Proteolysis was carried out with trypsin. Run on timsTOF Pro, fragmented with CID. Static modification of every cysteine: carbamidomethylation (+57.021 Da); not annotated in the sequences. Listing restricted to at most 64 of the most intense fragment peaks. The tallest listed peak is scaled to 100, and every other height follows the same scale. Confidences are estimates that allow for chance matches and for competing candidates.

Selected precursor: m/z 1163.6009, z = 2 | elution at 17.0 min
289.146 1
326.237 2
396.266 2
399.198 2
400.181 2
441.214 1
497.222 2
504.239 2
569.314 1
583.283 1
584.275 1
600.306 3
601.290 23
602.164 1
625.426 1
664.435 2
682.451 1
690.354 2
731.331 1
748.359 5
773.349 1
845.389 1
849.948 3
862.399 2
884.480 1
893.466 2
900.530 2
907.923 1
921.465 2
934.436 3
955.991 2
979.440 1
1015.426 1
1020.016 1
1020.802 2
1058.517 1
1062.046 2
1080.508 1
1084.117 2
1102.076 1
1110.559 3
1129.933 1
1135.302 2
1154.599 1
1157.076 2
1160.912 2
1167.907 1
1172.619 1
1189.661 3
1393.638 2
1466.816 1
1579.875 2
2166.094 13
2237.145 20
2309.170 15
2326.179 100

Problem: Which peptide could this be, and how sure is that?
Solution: VLLSVLGNHQGAGFANFPSQQAA
Confidence: 99%
Lower-ranked matches: none close

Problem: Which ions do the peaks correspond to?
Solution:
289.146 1 y3
326.237 2 b3
396.266 2 none
399.198 2 y4-H2O
400.181 2 y4-NH3
441.214 1 none
497.222 2 none
504.239 2 y5
569.314 1 none
583.283 1 y6-H2O
584.275 1 none
600.306 3 none
601.290 23 y6
602.164 1 none
625.426 1 b6
664.435 2 b7-H2O
682.451 1 b7
690.354 2 none
731.331 1 y7-NH3
748.359 5 y7
773.349 1 none
845.389 1 none
849.948 3 none
862.399 2 y8
884.480 1 none
893.466 2 none
900.530 2 none
907.923 1 y18²⁺
921.465 2 none
934.436 3 none
955.991 2 none
979.440 1 none
1015.426 1 none
1020.016 1 none
1020.802 2 none
1058.517 1 none
1062.046 2 none
1080.508 1 y10
1084.117 2 none
1102.076 1 none
1110.559 3 b22-NH3²⁺
1129.933 1 none
1135.302 2 none
1154.599 1 p-H2O²⁺
1157.076 2 none
1160.912 2 none
1167.907 1 none
1172.619 1 none
1189.661 3 b12
1393.638 2 y14
1466.816 1 none
1579.875 2 none
2166.094 13 b21
2237.145 20 b22
2309.170 15 none
2326.179 100 p

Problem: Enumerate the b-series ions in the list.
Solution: b3, b6, b7, b12, b21 and b22.